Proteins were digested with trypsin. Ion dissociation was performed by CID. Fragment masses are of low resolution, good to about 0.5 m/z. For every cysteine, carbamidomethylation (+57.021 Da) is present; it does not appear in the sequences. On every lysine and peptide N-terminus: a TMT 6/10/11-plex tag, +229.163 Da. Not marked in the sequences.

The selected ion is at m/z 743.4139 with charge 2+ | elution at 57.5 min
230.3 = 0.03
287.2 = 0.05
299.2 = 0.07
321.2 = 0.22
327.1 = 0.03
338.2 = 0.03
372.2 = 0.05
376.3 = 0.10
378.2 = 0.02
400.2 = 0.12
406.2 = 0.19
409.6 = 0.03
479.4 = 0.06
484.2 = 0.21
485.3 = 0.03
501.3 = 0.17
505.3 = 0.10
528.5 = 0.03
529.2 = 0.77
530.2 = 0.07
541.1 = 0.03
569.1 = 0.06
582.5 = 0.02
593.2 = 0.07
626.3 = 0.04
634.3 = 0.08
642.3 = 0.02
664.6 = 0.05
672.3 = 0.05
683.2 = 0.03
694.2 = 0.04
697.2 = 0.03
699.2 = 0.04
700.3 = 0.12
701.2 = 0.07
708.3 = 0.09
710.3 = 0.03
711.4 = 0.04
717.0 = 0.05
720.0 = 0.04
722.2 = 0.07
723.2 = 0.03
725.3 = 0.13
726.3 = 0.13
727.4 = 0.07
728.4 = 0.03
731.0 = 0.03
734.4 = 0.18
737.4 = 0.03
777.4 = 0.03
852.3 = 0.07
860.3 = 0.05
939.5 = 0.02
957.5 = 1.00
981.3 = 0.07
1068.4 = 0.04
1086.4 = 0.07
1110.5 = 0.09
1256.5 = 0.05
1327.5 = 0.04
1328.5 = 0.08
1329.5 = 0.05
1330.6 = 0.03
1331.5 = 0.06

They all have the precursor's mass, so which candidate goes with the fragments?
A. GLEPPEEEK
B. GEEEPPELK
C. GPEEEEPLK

Option: A; peptide: GLEPPEEEK. Looking at matched b and y ions, we get 15 for A, 3 for B and 4 for C.

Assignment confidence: very strong
Fragment matches: y6 = 957.5; b3 = 529.2; prec-H2O 2+ = 734.4; a3 = 501.3; b2 = 400.2; y2 = 505.3; y1 = 376.3; b8 = 1110.5; y3 = 634.3; b3 isotope = 530.2; b7 = 981.3; b6 = 852.3; b1 = 287.2; y5 = 860.3; a2 = 372.2; b4 = 626.3; y7-H2O = 1068.4; y6-H2O = 939.5